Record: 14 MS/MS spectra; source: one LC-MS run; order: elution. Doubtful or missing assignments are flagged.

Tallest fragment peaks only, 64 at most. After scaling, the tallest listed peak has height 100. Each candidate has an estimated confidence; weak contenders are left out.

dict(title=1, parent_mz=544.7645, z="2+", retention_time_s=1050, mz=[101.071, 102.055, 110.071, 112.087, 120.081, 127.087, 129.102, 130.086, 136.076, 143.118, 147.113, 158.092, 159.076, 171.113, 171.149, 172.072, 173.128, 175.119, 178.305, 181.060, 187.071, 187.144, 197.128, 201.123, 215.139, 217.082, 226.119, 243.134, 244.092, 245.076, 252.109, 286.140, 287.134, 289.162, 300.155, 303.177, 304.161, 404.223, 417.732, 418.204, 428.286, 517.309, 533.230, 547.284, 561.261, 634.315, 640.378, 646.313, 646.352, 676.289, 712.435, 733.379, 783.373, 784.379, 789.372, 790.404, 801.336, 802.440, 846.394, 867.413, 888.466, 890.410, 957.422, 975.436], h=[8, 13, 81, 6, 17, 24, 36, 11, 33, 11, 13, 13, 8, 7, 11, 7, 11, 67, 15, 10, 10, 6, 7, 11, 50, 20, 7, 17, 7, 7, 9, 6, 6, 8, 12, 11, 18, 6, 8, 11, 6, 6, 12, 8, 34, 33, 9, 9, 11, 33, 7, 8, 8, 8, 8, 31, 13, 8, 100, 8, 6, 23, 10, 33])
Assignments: y1 175.119; y2 304.161; y4 561.261; y5 676.289; y6 789.372; y7 846.394; y8 975.436; b2 243.134; b3 300.155; y1-17 158.092; y2-17 287.134; y8-18 957.422; a2 215.139; internal GLD 286.140; immonium Q 101.071; immonium E 102.055; immonium R-17 112.087
Suggested sequence: LEGLDQEER, 99%
Error: -0.1 ppm
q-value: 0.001
Protein's organism: Scylla paramamosain

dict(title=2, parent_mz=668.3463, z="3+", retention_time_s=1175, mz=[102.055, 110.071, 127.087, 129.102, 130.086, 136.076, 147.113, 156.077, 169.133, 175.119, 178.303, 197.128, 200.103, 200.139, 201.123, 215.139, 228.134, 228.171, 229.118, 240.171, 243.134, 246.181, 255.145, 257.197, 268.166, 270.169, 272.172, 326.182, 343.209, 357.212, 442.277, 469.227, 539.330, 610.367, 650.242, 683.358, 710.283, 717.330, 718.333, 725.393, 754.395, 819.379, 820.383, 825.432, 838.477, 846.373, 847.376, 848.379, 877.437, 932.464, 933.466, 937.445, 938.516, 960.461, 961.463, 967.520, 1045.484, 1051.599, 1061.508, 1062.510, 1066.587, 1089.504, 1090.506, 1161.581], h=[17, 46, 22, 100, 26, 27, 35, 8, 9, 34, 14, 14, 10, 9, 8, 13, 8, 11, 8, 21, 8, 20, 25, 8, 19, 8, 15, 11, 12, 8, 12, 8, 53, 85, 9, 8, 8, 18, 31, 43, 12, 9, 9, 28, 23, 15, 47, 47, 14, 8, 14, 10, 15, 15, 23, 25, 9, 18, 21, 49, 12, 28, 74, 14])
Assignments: y1 175.119; y2 272.172; y3 343.209; y4 442.277; y5 539.330; y5^2 270.169; y6 610.367; y7 725.393; y8 838.477; y9 967.520; y10 1066.587; b2 228.171; b9 937.445; b9^2 469.227; y2-17 255.145; y3-17 326.182; internal APV 268.166; immonium E 102.055; immonium H 110.071
Suggested sequence: VKNN(+0.98)GHSAQVEIDAPVAPR, 70%; else VKN(+0.98)NGHSAQVEIDAPVAPR, 15%; else VKNNGHSAQ(+0.98)VEIDAPVAPR, 5%

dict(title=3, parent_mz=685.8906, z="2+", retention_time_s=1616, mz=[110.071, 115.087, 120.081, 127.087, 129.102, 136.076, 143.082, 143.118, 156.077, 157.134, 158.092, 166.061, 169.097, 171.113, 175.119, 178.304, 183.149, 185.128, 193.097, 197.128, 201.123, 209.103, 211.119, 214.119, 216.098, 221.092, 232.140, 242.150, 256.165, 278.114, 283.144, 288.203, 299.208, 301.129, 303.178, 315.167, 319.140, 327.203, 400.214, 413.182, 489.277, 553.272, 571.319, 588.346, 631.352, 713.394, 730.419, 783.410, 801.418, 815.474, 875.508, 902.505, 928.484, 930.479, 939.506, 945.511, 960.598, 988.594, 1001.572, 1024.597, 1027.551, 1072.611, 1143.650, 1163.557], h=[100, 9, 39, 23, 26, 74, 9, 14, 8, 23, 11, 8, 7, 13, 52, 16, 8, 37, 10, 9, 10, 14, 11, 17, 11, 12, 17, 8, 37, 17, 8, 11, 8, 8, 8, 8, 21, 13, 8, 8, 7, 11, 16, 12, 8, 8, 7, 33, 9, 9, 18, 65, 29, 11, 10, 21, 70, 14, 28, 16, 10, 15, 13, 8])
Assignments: no assignments
Suggested sequence: unknown

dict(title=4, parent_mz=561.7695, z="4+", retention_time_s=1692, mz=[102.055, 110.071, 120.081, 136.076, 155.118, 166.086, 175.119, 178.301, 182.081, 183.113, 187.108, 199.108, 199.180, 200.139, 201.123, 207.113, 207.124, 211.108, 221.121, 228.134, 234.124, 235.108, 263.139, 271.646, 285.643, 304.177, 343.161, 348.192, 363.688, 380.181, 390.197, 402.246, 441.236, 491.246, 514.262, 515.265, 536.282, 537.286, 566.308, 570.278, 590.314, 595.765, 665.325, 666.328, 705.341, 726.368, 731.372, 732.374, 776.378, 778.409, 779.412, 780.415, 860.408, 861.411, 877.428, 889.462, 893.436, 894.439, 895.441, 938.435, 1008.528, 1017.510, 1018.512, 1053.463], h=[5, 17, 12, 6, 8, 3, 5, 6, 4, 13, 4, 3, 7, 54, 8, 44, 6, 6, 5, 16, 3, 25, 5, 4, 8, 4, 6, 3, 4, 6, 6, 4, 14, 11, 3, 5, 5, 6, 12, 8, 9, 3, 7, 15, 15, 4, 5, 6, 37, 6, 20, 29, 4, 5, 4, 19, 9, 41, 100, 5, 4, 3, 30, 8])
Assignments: y1 166.086; y2 263.139; y4 566.308; y7 938.435; y8 1053.463; y9^2 595.765; b2 304.177; b3 441.236; b3^2 221.121; b4 570.278; b4^2 285.643; b6 726.368; b6^2 363.688; immonium E 102.055; immonium H 110.071; immonium F 120.081
Suggested sequence: RFHEVGLSGAHDQEDFRPF, 90%
Error: -0.9 ppm
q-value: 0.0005

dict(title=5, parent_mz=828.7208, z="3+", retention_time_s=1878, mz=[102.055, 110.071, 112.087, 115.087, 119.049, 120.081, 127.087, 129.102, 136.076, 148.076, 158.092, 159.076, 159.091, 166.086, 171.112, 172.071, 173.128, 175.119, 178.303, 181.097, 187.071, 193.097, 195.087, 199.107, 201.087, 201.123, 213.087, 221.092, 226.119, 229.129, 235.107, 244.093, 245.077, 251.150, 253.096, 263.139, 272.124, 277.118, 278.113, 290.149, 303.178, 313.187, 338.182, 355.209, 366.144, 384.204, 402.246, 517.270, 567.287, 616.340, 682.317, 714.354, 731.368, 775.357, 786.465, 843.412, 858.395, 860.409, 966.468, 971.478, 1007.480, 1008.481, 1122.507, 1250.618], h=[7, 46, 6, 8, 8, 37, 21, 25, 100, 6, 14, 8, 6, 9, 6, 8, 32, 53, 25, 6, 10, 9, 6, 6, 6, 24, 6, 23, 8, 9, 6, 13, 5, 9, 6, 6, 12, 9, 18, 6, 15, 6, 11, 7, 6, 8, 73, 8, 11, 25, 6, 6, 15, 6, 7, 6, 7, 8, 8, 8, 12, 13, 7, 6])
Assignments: y1 175.119; y4 402.246; y5 517.270; y6 616.340; y7 731.368; y8 860.409; y9 1007.480; y10 1122.507; b2 221.092; b3 278.113; y1-17 158.092; y2-17 229.129; y15-17^2 858.395; a2 193.097; internal GE-28 159.076; internal VA 171.112; internal PT-18 181.097; internal GE 187.071; internal PT 199.107; internal PD 213.087; internal GGE 244.093; internal ED 245.077; internal VDG 272.124; internal EF 277.118; internal PTR 355.209; internal PTRPD 567.287; immonium E 102.055; immonium R-17 112.087; immonium F 120.081; immonium Y 136.076; y9 isotope 1008.481
Suggested sequence: YGGEFPTRPDNKN(+0.98)FEDVDGVAR, 80%; else YGGEFPTRPDN(+0.98)KNFEDVDGVAR, 15%

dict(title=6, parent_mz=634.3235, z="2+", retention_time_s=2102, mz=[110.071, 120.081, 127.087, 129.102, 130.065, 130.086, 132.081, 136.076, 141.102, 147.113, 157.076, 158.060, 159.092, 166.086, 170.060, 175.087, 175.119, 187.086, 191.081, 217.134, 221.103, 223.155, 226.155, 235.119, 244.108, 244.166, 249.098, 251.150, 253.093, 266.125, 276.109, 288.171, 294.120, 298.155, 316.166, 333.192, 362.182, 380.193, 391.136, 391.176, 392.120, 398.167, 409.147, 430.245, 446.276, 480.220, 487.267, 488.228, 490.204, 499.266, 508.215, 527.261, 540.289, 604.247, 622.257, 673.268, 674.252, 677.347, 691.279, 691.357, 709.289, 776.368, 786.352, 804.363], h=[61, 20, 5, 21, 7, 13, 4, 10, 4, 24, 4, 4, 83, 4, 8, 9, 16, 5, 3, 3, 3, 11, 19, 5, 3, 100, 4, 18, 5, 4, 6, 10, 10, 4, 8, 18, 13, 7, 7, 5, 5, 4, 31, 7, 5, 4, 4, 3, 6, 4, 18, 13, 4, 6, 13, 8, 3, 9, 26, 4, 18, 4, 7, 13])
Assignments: y1 147.113; y2 333.192; y3 446.276; b2 294.120; b3 409.147; b4 508.215; b5 622.257; b6 709.289; y1-18 129.102; y1-17 130.086; y2-17 316.166; b2-18 276.109; b3-18 391.136; b3-17 392.120; b4-18 490.204; b5-18 604.247; b6-18 691.279; b7-18 804.363; a2 266.125; a4 480.220; internal HD 253.093; immonium H 110.071; immonium W 159.092
Suggested sequence: (+27.99)-QHDVNSILWK, 90%
Error: -2.6 ppm
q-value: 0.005

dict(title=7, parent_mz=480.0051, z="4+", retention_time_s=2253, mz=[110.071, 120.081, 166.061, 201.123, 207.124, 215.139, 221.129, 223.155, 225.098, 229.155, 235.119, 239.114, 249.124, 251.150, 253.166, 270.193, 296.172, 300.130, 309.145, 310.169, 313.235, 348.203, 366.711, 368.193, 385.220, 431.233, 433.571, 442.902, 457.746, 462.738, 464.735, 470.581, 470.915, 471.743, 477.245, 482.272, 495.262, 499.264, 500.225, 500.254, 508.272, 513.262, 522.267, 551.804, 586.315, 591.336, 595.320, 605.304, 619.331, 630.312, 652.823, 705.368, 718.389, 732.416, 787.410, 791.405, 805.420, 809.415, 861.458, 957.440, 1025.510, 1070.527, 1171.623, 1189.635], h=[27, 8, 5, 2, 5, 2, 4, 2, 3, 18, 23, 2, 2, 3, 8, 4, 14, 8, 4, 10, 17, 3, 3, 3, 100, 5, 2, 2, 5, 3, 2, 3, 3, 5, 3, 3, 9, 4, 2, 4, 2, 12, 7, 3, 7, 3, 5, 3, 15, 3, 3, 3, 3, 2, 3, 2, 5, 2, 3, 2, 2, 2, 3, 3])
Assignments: y2 229.155; b2 270.193; b3 385.220; b4 482.272; b5 619.331; b5^2 310.169; b6 732.416; b6^2 366.711; b7 861.458; b7^2 431.233; b8^2 495.262; b9^2 551.804; b10 1189.635; b10^2 595.320; b11^3 442.902; b2-17 253.166; b3-17 368.193; b10-18 1171.623; b10-18^2 586.315; b12-18^2 705.368; a5 591.336; internal LS 201.123; internal PH-28 207.124; internal TF-28 221.129; internal HL-28 223.155; internal SH 225.098; internal PH 235.119; internal HT 239.114; internal TF 249.124; internal HL 251.150; internal PHL 348.203; internal PHLE 477.245; internal HTFN 500.225; internal PHLEQ 605.304; internal PHLEQL 718.389; immonium H 110.071; immonium F 120.081
Suggested sequence: IRDPHLEQLSHTFNPL, 99%
Error: +0.4 ppm
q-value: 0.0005
Protein's organism: Scylla paramamosain

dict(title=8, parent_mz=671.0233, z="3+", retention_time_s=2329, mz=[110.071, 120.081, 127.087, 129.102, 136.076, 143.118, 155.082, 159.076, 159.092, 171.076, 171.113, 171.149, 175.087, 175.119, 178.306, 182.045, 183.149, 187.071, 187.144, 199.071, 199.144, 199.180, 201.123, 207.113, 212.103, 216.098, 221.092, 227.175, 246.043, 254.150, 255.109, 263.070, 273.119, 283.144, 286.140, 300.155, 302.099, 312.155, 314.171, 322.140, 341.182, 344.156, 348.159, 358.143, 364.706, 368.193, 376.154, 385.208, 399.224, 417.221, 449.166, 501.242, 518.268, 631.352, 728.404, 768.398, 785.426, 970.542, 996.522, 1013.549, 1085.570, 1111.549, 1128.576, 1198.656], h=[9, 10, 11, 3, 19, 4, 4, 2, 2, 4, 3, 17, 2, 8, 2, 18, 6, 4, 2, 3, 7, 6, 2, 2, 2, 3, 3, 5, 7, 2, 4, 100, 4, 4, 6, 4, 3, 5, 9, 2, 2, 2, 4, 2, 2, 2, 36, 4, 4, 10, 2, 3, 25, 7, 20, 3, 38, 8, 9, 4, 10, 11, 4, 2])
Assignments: y1 175.119; y4 417.221; y5 518.268; y6 631.352; y7 728.404; y7^2 364.706; y8 785.426; y10 1013.549; y11 1128.576; b2 199.144; b3 314.171; b4 385.208; y5-17 501.242; y8-17 768.398; y10-17 996.522; y11-17 1111.549; a2 171.149; internal TGG 216.098; internal GNT-18 255.109; internal GNT 273.119; internal VDA 286.140; internal DAL 300.155; internal DGK(+43.01) 344.156; internal VDAL 399.224
Suggested sequence: VVDALGNTIDGK(+43.01)GPITGGQR, 90%
Error: -0.7 ppm
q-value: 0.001
Protein's organism: Scylla paramamosain

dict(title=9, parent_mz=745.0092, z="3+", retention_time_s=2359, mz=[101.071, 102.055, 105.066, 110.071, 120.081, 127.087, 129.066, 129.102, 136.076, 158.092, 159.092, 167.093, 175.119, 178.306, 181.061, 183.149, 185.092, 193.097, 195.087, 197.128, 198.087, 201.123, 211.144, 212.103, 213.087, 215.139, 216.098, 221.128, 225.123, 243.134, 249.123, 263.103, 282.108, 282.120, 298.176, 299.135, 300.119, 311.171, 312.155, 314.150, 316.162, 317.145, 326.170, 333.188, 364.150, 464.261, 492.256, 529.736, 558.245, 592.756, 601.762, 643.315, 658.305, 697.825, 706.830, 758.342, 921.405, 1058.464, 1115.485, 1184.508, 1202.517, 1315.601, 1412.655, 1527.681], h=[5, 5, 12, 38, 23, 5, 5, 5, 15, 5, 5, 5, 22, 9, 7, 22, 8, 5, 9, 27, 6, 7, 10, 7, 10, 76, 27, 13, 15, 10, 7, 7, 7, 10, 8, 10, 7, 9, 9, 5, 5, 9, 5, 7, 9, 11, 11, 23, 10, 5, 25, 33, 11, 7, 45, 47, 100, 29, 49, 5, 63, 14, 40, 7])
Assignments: y1 175.119; y3 333.188; y7 643.315; y8 758.342; y9 921.405; y10 1058.464; y10^2 529.736; y11 1115.485; y11^2 558.245; y12 1202.517; y12^2 601.762; y13 1315.601; y13^2 658.305; y14 1412.655; y14^2 706.830; y15 1527.681; b2 243.134; y1-17 158.092; y3-17 316.162; y12-18 1184.508; y12-18^2 592.756; y14-18^2 697.825; b2-18 225.123; b3-18 312.155; a1 102.055; a2 215.139; internal GH-28 167.093; internal PL-28 183.149; internal DP-28 185.092; internal GH 195.087; internal SQ-18 198.087; internal LS 201.123; internal PL 211.144; internal DP 213.087; internal SQ 216.098; internal TF-28 221.128; internal TF 249.123; internal FD 263.103; internal SGH 282.120; internal PLS 298.176; internal SQT-18 299.135; internal SQT 317.145; internal DPL 326.170; internal TFD 364.150; internal PLSGH 492.256; immonium Q 101.071; immonium H 110.071; immonium F 120.081; immonium Y 136.076
Suggested sequence: ELSQTFDPLSGHYDD(-18.01)GGVSAR, 80%

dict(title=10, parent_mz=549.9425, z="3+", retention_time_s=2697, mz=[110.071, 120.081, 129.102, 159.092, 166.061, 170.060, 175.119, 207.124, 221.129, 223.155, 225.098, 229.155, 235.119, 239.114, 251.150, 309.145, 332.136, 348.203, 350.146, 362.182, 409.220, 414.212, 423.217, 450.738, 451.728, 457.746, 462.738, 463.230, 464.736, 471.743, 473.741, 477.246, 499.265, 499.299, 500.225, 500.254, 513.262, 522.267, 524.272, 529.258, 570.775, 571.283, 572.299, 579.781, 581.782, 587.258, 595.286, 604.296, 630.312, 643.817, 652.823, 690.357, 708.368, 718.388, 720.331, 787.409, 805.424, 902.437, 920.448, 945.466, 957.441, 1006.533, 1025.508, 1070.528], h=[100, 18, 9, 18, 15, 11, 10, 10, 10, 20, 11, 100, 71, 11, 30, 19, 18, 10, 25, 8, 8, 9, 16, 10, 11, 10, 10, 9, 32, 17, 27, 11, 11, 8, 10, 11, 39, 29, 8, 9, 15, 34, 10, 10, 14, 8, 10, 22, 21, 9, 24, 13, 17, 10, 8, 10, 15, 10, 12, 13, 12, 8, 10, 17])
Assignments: y2 229.155; b3 350.146; b4 463.230; b6 720.331; b8 920.448; b9^2 529.258; b10^2 579.781; b3-18 332.136; b8-18 902.437; b10-18^2 570.775; internal PHL 348.203; internal PHLE 477.246; internal HTFN 500.225; internal PHLEQL 718.388; immonium H 110.071; immonium F 120.081
Suggested sequence: DPHLEQLSHTFNPL, 99%
Error: +0.2 ppm
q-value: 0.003
Protein's organism: Scylla paramamosain

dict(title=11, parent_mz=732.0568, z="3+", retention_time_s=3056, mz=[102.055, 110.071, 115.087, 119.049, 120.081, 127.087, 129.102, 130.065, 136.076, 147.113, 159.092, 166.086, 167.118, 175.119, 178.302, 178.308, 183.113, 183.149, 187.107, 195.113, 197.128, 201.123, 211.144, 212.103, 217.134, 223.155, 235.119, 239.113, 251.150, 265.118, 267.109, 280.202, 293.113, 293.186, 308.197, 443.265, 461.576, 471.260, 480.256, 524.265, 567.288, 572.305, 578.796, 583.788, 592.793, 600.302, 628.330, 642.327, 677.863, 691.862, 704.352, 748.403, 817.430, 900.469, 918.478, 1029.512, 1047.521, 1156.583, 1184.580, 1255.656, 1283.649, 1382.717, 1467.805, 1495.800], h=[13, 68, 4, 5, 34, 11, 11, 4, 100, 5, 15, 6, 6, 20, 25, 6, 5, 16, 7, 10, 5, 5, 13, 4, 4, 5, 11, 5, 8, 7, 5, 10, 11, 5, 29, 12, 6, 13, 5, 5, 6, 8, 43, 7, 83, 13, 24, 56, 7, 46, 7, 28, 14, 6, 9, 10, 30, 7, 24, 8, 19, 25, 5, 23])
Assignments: no assignments
Suggested sequence: unknown

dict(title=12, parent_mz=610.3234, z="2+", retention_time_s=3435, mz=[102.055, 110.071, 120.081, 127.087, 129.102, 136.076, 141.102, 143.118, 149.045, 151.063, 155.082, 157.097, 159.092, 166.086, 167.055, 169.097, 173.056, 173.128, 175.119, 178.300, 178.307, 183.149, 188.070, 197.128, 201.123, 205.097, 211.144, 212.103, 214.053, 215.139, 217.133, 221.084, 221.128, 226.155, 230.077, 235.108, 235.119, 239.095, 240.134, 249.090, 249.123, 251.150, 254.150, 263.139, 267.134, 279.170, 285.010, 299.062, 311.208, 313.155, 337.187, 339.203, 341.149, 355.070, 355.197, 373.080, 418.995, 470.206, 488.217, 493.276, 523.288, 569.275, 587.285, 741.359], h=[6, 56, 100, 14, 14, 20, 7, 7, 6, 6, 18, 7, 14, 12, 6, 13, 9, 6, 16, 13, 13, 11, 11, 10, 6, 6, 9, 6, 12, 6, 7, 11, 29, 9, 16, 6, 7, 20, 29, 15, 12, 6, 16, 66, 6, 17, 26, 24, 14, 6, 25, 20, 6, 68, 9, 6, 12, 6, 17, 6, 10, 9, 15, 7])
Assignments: y2 279.170; b2 249.090; b5 488.217; b6 587.285; b8 741.359; b5-18 470.206; b6-64 523.288; b6-18 569.275; immonium F 120.081
Suggested sequence: TM(+15.99)PAAVPGVTFL, 80%

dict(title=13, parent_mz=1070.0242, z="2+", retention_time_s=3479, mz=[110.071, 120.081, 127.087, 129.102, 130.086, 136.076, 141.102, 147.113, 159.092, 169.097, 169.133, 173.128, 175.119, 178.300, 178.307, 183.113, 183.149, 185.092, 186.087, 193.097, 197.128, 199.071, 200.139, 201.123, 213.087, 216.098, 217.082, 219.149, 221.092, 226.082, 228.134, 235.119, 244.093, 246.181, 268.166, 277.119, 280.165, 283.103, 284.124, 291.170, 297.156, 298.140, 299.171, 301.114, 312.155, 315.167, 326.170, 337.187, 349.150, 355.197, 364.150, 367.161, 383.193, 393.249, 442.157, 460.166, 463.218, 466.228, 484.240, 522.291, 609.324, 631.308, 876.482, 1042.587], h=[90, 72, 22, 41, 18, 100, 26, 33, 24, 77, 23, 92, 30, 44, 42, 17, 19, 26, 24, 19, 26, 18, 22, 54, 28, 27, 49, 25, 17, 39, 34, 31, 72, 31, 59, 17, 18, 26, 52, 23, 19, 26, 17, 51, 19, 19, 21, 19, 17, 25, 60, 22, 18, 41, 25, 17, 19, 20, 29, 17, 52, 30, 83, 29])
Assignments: y1 147.113; y2 246.181; y3 393.249; y4 522.291; y5 609.324; y8 876.482; b2 201.123; b3 315.167; y1-18 129.102; y1-17 130.086; b2-18 183.113; b3-18 297.156; b3-17 298.140; a2 173.128; internal PAV 268.166; internal NEG-18 283.103; internal DPA 284.124; internal ANL 299.171; internal NEG 301.114; internal YAN 349.150; internal PAVS 355.197; internal SEF 364.150; internal DPAV 383.193; internal VSEF 463.218; internal PAVSE 484.240; internal PAVSEF 631.308; immonium F 120.081; immonium Y 136.076; immonium W 159.092
Suggested sequence: SLNEGYANLWDPAVSEFVK, 90%
Error: +0.8 ppm
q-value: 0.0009

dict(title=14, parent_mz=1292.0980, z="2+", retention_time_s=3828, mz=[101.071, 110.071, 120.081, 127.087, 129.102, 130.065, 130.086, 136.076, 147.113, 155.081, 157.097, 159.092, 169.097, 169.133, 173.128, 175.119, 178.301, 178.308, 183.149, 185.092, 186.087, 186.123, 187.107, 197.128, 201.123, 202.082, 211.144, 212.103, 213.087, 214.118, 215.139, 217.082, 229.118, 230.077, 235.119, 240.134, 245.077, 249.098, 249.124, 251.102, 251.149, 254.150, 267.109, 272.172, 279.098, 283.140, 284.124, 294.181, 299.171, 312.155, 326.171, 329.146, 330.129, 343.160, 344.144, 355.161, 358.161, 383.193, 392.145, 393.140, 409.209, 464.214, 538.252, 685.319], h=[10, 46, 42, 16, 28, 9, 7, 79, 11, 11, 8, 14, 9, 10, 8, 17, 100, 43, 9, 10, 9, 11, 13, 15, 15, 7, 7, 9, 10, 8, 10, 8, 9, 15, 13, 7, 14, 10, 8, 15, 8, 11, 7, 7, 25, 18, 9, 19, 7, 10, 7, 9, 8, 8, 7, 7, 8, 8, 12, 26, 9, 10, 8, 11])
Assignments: y1 147.113; y2 294.181; y3 409.209; y4 538.252; y5 685.319; b2 279.098; b3 393.140; y1-18 129.102; y1-17 130.086; a2 251.102; internal DNV 329.146; internal DVD 330.129; internal NVE 343.160; internal VDE 344.144; internal DEL 358.161; internal FED 392.145; immonium F 120.081; immonium Y 136.076
Suggested sequence: YDNVEITGVDVDELSTFFEDFK via the M+1 peak, 80%

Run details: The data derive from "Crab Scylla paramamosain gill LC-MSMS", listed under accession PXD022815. The analysed material came from Scylla paramamosain. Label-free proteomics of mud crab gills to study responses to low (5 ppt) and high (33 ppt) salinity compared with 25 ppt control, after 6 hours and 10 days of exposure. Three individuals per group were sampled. Protease for the digest: trypsin. The measurements used Orbitrap Fusion Lumos as the mass spectrometer and HCD for fragmentation.